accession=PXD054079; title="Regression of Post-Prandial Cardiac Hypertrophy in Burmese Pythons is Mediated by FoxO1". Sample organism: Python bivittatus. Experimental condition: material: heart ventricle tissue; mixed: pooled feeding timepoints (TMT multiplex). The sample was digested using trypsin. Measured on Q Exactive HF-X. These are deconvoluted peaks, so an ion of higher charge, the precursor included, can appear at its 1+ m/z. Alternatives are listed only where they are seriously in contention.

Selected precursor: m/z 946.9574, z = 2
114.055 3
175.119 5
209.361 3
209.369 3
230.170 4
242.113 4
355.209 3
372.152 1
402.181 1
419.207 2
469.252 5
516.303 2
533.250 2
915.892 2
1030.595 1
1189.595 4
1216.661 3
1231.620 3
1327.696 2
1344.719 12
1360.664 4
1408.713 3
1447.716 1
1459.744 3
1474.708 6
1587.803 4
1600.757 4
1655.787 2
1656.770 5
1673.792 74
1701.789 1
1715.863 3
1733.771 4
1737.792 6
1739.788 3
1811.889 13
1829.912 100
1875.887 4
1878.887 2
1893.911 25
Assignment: [+42.0106]-AQQDQGEK[+304.2071]ENPM[+15.9949]R [probable]
Elemental formula: C70[13C]7H126N22[15N]2O29S
Calculated mass: 1891.9019 Da
Mass error: -0.9 ppm
Cleavages seen: 7 of 12
Protein match: Large ribosomal subunit protein uL5 (RPL11, A0A9F2QYA2)
Location: 2-14
Measured neutral mass: 1891.900 Da
Stretches of unproven order: Q3-D4, Q5-K8, P11-M12
Explained peaks: b(1) (114.055); y(1) (175.119); b(2) (242.113); y(3)-CH4SO (355.209); y(3)-NH3 (402.181); y(3) (419.207); y(4)-CH4SO (469.252); y(4) (533.250); y(6)-CH4SO (1030.595); y(8)-CH4SO (1216.661); b(8) (1231.620); y(9)-CH4SO (1344.719); b(9) (1360.664); y(9) (1408.713); y(10)-CH4SO (1459.744); b(10) (1474.708); y(11)-CH4SO (1587.803); y(12)-CH4SO (1715.863)